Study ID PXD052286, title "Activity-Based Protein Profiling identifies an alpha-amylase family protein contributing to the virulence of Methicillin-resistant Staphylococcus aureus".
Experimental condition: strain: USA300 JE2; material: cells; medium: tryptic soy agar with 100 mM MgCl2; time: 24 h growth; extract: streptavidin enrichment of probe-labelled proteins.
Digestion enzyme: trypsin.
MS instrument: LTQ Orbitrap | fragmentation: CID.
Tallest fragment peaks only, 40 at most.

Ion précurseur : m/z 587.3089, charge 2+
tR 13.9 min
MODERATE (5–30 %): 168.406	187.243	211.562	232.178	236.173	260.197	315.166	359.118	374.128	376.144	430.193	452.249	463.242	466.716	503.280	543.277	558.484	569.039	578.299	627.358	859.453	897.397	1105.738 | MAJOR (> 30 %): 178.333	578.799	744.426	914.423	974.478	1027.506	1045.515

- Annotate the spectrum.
  260.197 = y2; 503.280 = y4; 744.426 = y6; 859.453 = y7; 974.478 = y8; 1045.515 = y9; 315.166 = b3; 430.193 = b4; 543.277 = b5; 914.423 = b8; 1027.506 = b9; 897.397 = b8-NH3; 578.299 = p-H2O^2; 578.799 = p-NH3^2

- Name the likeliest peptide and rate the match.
    KADDIQNEIK | high

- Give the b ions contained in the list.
  b3, b4, b5, b8 and b9.